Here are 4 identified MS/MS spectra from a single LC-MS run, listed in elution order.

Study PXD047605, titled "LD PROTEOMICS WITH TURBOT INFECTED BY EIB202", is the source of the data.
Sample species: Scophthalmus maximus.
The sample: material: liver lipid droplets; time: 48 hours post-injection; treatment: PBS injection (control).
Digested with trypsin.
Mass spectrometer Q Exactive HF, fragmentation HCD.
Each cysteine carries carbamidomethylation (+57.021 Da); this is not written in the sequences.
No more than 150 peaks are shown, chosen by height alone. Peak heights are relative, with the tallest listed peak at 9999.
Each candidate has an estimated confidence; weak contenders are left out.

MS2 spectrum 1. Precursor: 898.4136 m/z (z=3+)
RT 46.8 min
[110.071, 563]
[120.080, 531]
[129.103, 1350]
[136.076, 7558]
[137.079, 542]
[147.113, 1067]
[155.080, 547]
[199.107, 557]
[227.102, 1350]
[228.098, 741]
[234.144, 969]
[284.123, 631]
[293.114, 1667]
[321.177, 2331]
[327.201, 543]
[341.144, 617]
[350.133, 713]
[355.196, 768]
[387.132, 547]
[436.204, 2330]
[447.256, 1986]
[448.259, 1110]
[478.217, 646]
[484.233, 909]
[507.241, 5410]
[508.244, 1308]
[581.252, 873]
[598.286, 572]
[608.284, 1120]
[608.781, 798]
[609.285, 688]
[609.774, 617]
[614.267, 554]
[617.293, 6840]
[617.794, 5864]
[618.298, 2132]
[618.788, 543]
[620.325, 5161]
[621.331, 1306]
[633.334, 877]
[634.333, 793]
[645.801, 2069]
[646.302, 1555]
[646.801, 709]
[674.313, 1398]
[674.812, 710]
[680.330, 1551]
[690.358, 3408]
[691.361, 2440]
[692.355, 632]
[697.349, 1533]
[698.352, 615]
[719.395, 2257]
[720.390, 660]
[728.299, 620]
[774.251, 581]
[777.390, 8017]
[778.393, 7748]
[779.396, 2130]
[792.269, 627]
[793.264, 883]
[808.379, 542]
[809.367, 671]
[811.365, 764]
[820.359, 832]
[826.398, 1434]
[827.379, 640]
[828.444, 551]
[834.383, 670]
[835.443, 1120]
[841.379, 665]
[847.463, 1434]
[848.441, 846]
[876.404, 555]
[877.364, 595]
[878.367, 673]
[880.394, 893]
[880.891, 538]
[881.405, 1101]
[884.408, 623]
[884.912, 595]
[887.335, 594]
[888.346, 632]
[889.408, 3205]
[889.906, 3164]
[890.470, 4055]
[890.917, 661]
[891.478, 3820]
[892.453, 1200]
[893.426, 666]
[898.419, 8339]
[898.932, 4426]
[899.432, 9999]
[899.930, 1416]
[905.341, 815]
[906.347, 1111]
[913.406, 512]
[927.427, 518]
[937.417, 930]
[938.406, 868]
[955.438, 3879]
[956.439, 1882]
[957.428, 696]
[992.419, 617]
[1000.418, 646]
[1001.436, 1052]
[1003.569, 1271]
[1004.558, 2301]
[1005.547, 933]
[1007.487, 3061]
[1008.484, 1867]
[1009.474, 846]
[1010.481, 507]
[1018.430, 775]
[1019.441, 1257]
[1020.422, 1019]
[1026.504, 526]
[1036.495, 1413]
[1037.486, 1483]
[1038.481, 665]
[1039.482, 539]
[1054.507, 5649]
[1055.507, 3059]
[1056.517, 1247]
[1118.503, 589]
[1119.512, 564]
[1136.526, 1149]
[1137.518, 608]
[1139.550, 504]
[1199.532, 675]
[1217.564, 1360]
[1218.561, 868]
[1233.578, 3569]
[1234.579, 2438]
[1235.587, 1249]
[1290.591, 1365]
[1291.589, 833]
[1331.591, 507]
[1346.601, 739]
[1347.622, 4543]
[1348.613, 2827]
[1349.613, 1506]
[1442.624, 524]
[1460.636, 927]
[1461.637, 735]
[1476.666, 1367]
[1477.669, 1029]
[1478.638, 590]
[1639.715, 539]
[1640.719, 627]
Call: TGPVENVEEVYEGGPECQVIADSSK
Assignment confidence: near certain
Fragment ions:
147.113  y1
234.144  y2
321.177  y3
436.204  y4
507.241  y5
620.325  y6
719.395  y7
847.463  y8
1007.487  y9
1136.526  y10
1233.578  y11
617.293  y11++
1290.591  y12
645.801  y12++
1347.622  y13
674.313  y13++
1476.666  y14
1639.715  y15
820.359  y15++
355.196  b4
484.233  b5
598.286  b6
697.349  b7
826.398  b8
955.438  b9
1054.507  b10
1217.564  b11
1346.601  b12
1460.636  b14
129.103  y1-H2O
1118.503  y10-H2O
608.284  y11-H2O++
811.365  y15-H2O++
581.252  b6-NH3
680.330  b7-NH3
808.379  b8-H2O
809.367  b8-NH3
937.417  b9-H2O
938.406  b9-NH3
1036.495  b10-H2O
1037.486  b10-NH3
1442.624  b14-H2O
327.201  a4
1026.504  a10
898.419  p+++
155.080  int(GP)
199.107  int(PE-CO)
227.102  int(PE)
284.123  int(GPE)
293.114  int(YE)
341.144  int(EGGP)
350.133  int(YEG)
387.132  int(PEC)
136.076  imm. Y
137.079  imm. Y isotope
508.244  y5 isotope
608.781  y11-H2O++ isotope
609.285  y11-H2O++ 2nd isotope
617.794  y11++ isotope
618.298  y11++ 2nd isotope
621.331  y6 isotope
646.302  y12++ isotope
646.801  y12++ 2nd isotope
674.812  y13++ isotope
698.352  b7 isotope
956.439  b9 isotope
1008.484  y9 isotope
1038.481  b10-NH3 isotope
1039.482  b10-NH3 2nd isotope
1055.507  b10 isotope
1056.517  b10 2nd isotope
1119.512  y10-H2O isotope
1218.561  b11 isotope
1234.579  y11 isotope
1235.587  y11 2nd isotope
1291.589  y12 isotope
1461.637  b14 isotope
1477.669  y14 isotope
1640.719  y15 isotope

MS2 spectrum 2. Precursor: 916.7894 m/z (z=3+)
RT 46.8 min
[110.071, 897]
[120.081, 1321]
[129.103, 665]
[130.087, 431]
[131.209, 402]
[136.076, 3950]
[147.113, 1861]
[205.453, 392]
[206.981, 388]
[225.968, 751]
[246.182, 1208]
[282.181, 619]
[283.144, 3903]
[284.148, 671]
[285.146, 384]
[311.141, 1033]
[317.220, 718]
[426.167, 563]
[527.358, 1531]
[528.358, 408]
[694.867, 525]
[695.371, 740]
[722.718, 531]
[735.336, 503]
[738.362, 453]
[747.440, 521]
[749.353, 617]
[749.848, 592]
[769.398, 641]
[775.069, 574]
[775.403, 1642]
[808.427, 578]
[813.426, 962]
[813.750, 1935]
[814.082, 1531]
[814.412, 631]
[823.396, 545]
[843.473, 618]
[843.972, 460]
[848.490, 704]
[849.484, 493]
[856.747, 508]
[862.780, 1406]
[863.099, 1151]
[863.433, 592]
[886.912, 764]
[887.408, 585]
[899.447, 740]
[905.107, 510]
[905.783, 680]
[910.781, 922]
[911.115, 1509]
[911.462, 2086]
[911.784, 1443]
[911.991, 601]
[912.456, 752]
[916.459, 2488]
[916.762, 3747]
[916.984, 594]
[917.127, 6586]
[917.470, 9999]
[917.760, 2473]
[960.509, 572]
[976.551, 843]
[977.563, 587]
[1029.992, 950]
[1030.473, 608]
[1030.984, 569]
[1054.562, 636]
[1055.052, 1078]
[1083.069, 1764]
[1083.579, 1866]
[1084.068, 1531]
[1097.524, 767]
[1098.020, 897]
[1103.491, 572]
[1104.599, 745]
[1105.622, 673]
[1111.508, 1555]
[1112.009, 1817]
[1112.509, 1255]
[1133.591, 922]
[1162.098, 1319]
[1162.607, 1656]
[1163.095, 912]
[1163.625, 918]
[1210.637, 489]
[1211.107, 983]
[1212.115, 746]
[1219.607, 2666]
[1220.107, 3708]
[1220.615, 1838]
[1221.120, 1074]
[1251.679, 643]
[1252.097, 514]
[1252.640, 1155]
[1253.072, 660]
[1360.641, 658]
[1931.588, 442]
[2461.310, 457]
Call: YFDGTGGNNHALLHFQQTGYPLAVK
Assignment confidence: near certain
Fragment ions:
147.113  y1
246.182  y2
317.220  y3
527.358  y5
747.440  y7
848.490  y8
976.551  y9
1104.599  y10
1251.679  y11
694.867  y12++
843.473  y15++
911.991  y16++
1054.562  y19++
1083.069  y20++
1133.591  y21++
1162.098  y22++
775.069  y22+++
1219.607  y23++
311.141  b2
426.167  b3
1360.641  b13
749.353  b14++
886.912  b16++
1029.992  b19++
1111.508  b20++
1252.097  b23++
129.103  y1-H2O
130.087  y1-NH3
960.509  y17-NH3++
1211.107  y23-NH3++
283.144  a2
910.781  p-H2O+++
282.181  int(PLA)
110.071  imm. H
120.081  imm. F
136.076  imm. Y
284.148  a2 isotope
528.358  y5 isotope
695.371  y12++ isotope
749.848  b14++ isotope
843.972  y15++ isotope
887.408  b16++ isotope
911.115  p-H2O+++ isotope
977.563  y9 isotope
1083.579  y20++ isotope
1112.009  b20++ isotope
1112.509  b20++ 2nd isotope
1162.607  y22++ isotope
1220.107  y23++ isotope
1220.615  y23++ 2nd isotope
1221.120  y23++ 3rd isotope

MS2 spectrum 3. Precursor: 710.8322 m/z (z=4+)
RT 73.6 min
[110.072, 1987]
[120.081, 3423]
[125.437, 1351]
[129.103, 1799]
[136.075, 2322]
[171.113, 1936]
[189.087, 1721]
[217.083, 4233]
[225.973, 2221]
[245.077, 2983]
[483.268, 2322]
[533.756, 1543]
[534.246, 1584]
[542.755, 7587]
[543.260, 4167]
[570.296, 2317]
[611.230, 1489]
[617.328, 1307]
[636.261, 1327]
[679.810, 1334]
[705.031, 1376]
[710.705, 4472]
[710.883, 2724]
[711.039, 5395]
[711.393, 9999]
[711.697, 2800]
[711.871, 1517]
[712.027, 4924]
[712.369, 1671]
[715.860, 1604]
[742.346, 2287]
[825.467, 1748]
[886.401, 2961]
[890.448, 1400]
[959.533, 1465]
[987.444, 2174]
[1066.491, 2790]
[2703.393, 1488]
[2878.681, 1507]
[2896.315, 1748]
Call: DEAEM[Oxidation]SAWIHSILGSIPTGSGDSPGGPR
Assignment confidence: very likely
Fragment ions:
483.268  y5
570.296  y6
742.346  y8
886.401  y10
987.444  y11
542.755  y12++
245.077  b2
1066.491  y12-H2O
533.756  y12-H2O++
534.246  y12-NH3++
217.083  a2
171.113  int(LG)
110.072  imm. H
543.260  y12++ isotope

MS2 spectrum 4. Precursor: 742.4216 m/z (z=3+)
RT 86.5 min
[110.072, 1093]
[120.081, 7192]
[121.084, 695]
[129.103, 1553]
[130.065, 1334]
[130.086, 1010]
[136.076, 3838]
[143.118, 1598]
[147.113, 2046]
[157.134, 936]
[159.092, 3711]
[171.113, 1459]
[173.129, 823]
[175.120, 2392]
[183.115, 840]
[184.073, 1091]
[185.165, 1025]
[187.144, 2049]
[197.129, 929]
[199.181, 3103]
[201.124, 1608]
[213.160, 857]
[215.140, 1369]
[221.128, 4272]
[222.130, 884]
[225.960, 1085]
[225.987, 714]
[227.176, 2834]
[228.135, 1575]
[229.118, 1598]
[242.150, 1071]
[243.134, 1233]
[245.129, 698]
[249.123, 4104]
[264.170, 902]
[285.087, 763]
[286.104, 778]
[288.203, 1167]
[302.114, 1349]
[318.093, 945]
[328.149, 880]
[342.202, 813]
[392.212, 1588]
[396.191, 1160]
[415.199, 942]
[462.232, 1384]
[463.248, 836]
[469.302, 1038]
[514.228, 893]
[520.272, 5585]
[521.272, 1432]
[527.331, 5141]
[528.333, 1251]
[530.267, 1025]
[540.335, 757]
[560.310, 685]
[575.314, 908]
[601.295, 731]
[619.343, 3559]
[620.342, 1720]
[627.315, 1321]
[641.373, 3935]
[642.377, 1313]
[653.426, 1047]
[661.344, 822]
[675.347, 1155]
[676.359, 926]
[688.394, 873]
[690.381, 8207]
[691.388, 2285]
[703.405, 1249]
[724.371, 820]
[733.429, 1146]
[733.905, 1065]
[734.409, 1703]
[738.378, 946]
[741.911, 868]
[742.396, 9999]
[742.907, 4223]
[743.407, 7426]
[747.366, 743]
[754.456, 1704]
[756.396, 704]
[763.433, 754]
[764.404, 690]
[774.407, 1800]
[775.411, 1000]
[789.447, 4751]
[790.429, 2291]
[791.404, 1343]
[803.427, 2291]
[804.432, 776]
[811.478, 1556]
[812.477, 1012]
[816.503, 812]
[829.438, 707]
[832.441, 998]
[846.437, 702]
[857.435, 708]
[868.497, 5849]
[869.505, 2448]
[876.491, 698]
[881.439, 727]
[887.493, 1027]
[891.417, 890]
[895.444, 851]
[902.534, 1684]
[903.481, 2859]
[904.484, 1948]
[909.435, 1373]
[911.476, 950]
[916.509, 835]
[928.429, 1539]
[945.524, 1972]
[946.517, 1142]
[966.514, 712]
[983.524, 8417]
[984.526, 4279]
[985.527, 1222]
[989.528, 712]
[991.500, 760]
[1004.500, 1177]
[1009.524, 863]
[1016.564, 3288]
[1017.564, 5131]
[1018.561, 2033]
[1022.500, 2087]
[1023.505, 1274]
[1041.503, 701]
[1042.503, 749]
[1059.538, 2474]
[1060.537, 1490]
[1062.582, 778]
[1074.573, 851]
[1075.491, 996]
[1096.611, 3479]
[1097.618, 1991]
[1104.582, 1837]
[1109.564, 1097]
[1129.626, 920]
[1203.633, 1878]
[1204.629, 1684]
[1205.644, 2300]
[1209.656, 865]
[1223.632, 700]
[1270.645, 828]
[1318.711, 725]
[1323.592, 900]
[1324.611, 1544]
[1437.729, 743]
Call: LLLEIAYEAILDGGLNPAALR
Assignment confidence: near certain
Fragment ions:
175.120  y1
288.203  y2
527.331  y5
264.170  y5++
641.373  y6
754.456  y7
811.478  y8
868.497  y9
983.524  y10
1096.611  y11
227.176  b2
469.302  b4
653.426  b6
945.524  b8
1016.564  b9
199.181  a2
228.135  int(GGL)
342.202  int(ILD)
136.076  imm. Y
528.333  y5 isotope
642.377  y6 isotope
812.477  y8 isotope
869.505  y9 isotope
984.526  y10 isotope
985.527  y10 2nd isotope
1097.618  y11 isotope
Likely also present: TFFPETWIWDLVAVGASGTK/3 at m/z 742.38, with y1 147.113, b2 249.123, y4 392.212, b3 396.191, y5 463.248, y6 520.272, y7 619.343, y8 690.381, y9 789.447, y10 902.534, y11 1017.564, b8 1022.500, y12 1203.633